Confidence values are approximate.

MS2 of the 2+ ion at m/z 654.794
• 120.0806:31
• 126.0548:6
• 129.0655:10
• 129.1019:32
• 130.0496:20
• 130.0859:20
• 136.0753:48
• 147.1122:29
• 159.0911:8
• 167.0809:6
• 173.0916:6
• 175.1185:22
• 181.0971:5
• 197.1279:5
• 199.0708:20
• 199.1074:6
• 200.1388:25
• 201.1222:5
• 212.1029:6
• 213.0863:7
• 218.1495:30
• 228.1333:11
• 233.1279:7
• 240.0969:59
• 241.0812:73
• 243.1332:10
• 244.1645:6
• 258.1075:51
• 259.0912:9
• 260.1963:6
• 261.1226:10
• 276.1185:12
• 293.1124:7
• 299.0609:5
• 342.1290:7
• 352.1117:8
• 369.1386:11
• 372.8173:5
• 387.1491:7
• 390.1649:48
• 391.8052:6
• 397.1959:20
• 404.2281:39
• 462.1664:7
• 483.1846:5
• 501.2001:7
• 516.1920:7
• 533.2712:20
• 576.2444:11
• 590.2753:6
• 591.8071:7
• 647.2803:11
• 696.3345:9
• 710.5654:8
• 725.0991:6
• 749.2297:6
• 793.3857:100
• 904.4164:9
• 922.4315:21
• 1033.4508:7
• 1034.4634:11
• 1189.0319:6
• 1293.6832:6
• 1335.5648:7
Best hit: (+42.01)-SEQEPYEWAK (confidence 99%)
Theoretical neutral mass: 1307.5670 Da | Bonds covered: 9 of 9 | Protein match: ER membrane protein complex subunit 4 (EMC4, P53073) | Position in protein: 2-11
Explained peaks:
- 793.39: y6
- 241.08: b2-H2O
- 240.10: int EQ-H2O
- 258.11: int EQ
- 136.08: imm Y
- 390.16: int EPY
- 404.23: y3
- 129.10: y1-H2O
- 218.15: y2
- 147.11: y1
- 200.14: y2-H2O
- 922.43: y7
- 533.27: y4
- 130.05: b1
- 130.09: y1-NH3
- 397.20: y6²⁺
- 369.14: b3-H2O
- 647.28: int PYEWA
- 576.24: int PYEW
- 261.12: int PY
- 904.42: y7-H2O
- 696.33: y5
- 259.09: b2
- 159.09: imm W
- 233.13: int PY-CO
- 516.19: b4
- 387.15: b3
- 293.11: int YE
- 1033.45: y8-NH3
- 201.12: y2-NH3

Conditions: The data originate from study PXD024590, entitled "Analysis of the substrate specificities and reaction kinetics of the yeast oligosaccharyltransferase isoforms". Taxonomy: Saccharomyces cerevisiae. Sample conditions: strain: BY4742 derivative; material: purified oligosaccharyltransferase complex; genotype: OST3 complex only (ost6 deletion, OST3 overexpression, OST4-1D4 tag); extract: tryptic peptides, EndoH deglycosylated. The sample was digested using trypsin. Spectra were acquired by HCD fragmentation; the instrument was Q Exactive.